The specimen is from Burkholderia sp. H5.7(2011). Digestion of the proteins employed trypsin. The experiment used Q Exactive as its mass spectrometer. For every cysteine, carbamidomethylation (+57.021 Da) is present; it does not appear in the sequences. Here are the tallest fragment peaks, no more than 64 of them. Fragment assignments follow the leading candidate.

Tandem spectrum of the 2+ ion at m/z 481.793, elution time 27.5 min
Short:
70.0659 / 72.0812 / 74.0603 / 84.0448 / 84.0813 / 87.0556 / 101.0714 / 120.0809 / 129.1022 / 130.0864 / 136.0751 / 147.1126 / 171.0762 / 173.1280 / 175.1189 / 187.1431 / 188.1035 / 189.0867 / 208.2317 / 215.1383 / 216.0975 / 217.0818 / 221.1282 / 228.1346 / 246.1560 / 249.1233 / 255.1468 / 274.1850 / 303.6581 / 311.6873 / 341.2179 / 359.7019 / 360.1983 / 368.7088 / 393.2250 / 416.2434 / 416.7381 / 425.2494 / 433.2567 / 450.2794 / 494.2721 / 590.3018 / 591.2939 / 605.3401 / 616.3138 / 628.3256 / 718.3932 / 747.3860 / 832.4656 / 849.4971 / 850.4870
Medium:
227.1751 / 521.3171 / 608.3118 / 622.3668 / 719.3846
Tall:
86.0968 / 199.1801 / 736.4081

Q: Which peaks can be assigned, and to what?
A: 74.0603 is imm T; 84.0813 is imm K-NH3; 86.0968 is imm L/I; 87.0556 is imm N; 120.0809 is imm F; 129.1022 is y1-H2O; 130.0864 is y1-NH3; 147.1126 is y1; 188.1035 is internal NT-CO; 199.1801 is a2; 216.0975 is internal NT; 227.1751 is b2; 228.1346 is internal IN; 311.6873 is y5^2; 341.2179 is b3; 359.7019 is y6-H2O^2; 360.1983 is y6-NH3^2; 368.7088 is y6^2; 416.2434 is y7-H2O^2; 416.7381 is y7-NH3^2; 425.2494 is y7^2; 433.2567 is y3-NH3; 450.2794 is y3; 521.3171 is y4; 605.3401 is y5-NH3; 622.3668 is y5; 718.3932 is y6-H2O; 719.3846 is y6-NH3; 736.4081 is y6; 832.4656 is y7-NH3; 849.4971 is y7

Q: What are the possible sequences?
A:
1. LINTAFRK 99%